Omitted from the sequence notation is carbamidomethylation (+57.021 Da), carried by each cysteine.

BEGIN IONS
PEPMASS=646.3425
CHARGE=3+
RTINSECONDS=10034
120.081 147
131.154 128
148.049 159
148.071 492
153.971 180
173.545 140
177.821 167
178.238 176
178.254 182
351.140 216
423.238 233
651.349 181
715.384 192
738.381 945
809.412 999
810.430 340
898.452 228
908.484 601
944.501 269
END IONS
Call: NSLTWIGGSIVASLDTFR, probability 90%
Elemental formula: C87H137N23O27 | Calculated mass: 1936.0054 Da | Precursor error: +0.1 ppm | Explained intensity: 59% | Backbone bonds with an ion: 6 of 17 | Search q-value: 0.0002 | Protein match: Actin (arp-1, Q9NA98) | Protein's organism: Caenorhabditis elegans
Fragment matches: 120.081: Imm-F | 423.238: y3 | 651.349: y5 | 715.384: b6 | 738.381: y6 | 809.412: y7 | 898.452: b9-H2O | 908.484: y8

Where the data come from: The sample is from Caenorhabditis elegans. Sample conditions: material: whole body; genotype: wild type; treatment: Pseudomonas lurida MYb11; time: 12 h post L4 (young adult); medium: peptone-free medium plates. Cleavage enzyme: trypsin. Spectra were recorded on Orbitrap Fusion Lumos using HCD fragmentation.